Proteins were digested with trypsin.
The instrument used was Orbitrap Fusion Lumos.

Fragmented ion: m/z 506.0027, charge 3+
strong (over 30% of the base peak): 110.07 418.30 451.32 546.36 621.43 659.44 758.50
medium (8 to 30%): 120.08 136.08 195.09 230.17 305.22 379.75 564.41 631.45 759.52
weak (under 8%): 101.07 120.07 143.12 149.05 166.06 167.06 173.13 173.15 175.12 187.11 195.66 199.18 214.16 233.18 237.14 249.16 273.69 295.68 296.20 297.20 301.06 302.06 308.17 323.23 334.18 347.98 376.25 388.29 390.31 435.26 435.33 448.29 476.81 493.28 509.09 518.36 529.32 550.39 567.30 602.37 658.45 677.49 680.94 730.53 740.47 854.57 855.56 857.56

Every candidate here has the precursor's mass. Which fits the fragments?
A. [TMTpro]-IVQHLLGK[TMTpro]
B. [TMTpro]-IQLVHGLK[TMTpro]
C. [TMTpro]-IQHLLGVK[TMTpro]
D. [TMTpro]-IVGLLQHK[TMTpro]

Which one? B, [TMTpro]-IQLVHGLK[TMTpro]. For the b and y ions, the match counts are 4 for A, 10 for B, 4 for C and 2 for D.

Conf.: almost certain
Peak identities: imm. H (110.07) | b2 (546.36) | y1 (451.32) | b3 (659.44) | y3 (621.43) | b1 (418.30) | precursor^2+ (758.50) | y2 (564.41) | tag ion (305.22) | y4^2+ (379.75) | internal-HG (195.09) | a3 (631.45) | imm. Q (101.07) | a1 (390.31) | b6^2+ (476.81) | internal-HGL (308.17) | a2 (518.36) | b5^2+ (448.29) | y5 (857.56) | internal-VH (237.14)